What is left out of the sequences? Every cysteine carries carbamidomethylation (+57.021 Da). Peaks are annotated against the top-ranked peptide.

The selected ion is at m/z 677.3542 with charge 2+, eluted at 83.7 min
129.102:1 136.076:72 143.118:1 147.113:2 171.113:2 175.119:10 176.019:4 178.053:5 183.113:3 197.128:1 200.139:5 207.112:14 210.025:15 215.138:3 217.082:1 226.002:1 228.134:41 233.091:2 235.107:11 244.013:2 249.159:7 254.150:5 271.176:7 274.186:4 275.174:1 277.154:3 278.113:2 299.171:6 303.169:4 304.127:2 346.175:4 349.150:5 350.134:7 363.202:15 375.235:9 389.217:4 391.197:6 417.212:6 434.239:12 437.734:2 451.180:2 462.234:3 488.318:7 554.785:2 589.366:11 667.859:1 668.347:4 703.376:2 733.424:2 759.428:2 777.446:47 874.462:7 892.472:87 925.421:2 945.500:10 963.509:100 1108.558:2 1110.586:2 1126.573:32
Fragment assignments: {"175.119": "y1 +R", "274.186": "y2 +V", "375.235": "y3 +T", "488.318": "y4 +L", "589.366": "y5 +T", "777.446": "y7 +TS", "892.472": "y8 +D", "963.509": "y9 +A", "1126.573": "y10 +Y", "228.134": "b3 +GGL", "391.197": "b4 +Y", "462.234": "b5 +A", "759.428": "y7-H2O", "874.462": "y8-H2O", "437.734": "y8-H2O(2+)", "945.500": "y9-H2O", "1108.558": "y10-H2O", "554.785": "y10-H2O(2+)", "200.139": "a3", "363.202": "a4", "434.239": "a5", "668.347": "parent-H2O(2+)", "143.118": "internal GL-CO", "171.113": "internal GL", "197.128": "internal TL-H2O", "207.112": "internal YA-CO", "215.138": "internal TL", "217.082": "internal DT", "235.107": "internal YA", "249.159": "internal LY-CO", "277.154": "internal LY", "350.134": "internal YAD", "451.180": "internal YADT", "136.076": "Y immonium"}
Putative IDs:
1. GGLYADTSTLTVR: confident
Mass error: +0.2 ppm
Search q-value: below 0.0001
From protein: Lipoprotein (PA4639, Q9HVF2)
Position in protein: 63-75
Species: Pseudomonas aeruginosa
Observed mass: 1352.694 Da
Order not fixed by the main ion series: G1-L3, T7-S8

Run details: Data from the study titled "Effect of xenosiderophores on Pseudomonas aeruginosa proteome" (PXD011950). The sample originates from Pseudomonas aeruginosa PAO1. Experimental condition: strain: PAO1; material: cell lysate; medium: iron-starvation medium. Digestion protease: trypsin. What were the spectra measured on? Q Exactive.